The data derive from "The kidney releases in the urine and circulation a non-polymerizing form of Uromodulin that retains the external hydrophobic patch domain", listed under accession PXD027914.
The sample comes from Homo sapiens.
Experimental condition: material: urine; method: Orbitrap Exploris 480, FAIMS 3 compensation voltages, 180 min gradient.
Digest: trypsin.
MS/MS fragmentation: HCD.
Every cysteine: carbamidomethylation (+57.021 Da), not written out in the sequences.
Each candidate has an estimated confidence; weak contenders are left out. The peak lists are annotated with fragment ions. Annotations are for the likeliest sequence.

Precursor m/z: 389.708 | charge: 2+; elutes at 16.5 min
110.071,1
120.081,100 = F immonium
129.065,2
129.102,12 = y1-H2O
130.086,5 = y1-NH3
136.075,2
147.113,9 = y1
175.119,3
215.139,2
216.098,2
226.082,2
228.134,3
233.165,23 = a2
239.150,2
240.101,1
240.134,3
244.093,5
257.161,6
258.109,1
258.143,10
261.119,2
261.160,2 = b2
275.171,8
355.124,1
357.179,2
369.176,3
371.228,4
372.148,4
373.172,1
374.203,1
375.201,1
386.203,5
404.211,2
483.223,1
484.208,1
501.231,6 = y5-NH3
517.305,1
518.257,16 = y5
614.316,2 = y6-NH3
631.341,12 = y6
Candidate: FIAANDK
Chance of being right: 55%
Other candidates: FIAADNK, 5%; something else, 40%
Another sequence also explains some of the peaks.
Observed mass: 777.401 Da